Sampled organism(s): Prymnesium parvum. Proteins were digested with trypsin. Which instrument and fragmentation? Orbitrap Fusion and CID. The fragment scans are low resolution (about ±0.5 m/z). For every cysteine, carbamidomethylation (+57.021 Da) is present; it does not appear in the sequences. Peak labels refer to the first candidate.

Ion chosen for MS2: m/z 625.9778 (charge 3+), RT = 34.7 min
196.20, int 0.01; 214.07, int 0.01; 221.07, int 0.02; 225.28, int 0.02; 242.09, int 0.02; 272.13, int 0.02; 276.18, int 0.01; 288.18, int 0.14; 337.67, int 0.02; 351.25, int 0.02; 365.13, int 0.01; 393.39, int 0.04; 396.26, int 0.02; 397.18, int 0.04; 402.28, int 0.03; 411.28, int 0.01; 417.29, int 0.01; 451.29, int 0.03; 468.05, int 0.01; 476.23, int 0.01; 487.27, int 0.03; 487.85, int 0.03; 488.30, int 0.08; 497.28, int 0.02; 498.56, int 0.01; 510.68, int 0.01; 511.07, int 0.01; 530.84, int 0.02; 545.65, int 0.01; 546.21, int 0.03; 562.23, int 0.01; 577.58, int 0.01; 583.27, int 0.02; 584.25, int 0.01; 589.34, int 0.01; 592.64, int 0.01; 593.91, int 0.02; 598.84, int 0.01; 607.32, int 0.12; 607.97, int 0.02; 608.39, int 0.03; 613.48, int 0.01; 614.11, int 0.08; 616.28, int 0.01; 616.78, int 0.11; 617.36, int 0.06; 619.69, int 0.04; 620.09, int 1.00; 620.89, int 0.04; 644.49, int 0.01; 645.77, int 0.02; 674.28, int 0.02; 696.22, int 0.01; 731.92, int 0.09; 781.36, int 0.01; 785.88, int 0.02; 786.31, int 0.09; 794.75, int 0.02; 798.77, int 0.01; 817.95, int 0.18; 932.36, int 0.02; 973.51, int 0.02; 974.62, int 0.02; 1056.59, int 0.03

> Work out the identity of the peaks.
- 288.18: y2
- 546.21: y4
- 402.28: y6^2
- 530.84: y8^2
- 731.92: y12^2
- 817.95: y14^2
- 794.75: b14^2
- 396.26: b4-H2O
- 785.88: b14-H2O^2
- 620.09: precursor-H2O^3

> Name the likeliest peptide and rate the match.
QIGDATTEKEEKEELR (0.99)

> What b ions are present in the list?
b14.

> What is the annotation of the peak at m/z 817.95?
The annotation at m/z 817.95 is y14^2, which stands for the last 14 residues (GDATTEKEEKEELR), charge 2+.